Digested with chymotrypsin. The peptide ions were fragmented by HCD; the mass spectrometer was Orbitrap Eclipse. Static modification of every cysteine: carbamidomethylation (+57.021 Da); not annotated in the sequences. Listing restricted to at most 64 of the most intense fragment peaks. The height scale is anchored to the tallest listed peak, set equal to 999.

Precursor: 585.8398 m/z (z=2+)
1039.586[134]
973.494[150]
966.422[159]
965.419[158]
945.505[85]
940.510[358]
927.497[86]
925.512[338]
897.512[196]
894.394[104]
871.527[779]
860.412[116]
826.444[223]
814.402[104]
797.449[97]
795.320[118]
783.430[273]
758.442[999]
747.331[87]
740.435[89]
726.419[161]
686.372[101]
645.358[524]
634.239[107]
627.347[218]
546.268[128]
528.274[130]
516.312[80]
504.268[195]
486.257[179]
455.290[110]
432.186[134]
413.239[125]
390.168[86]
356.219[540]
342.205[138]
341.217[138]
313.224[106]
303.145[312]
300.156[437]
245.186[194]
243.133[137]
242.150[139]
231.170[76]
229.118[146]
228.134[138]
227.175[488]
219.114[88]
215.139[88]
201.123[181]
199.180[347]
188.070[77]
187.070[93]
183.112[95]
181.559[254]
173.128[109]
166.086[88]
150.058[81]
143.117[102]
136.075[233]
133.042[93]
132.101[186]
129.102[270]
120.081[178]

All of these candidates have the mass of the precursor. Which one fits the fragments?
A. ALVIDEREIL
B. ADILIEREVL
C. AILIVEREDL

The peptide is ADILIEREVL (B). The b and y ion matches total 4 for A, 11 for B and 2 for C.

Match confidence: confident
Annotation:
| m/z | ion |
|---|---|
| 758.442 | y6 |
| 871.527 | y7 |
| 356.219 | int LIE |
| 645.358 | y5 |
| 300.156 | b3 |
| 940.510 | b8 |
| 627.347 | y5-H2O |
| 132.101 | y1 |
| 342.205 | y3-H2O |
| 1039.586 | b9 |
| 528.274 | int IERE |
| 413.239 | b4 |
| 455.290 | int DILI |
| 187.070 | b2 |
| 740.435 | y6-H2O |
| 516.312 | y4 |
| 231.170 | y2 |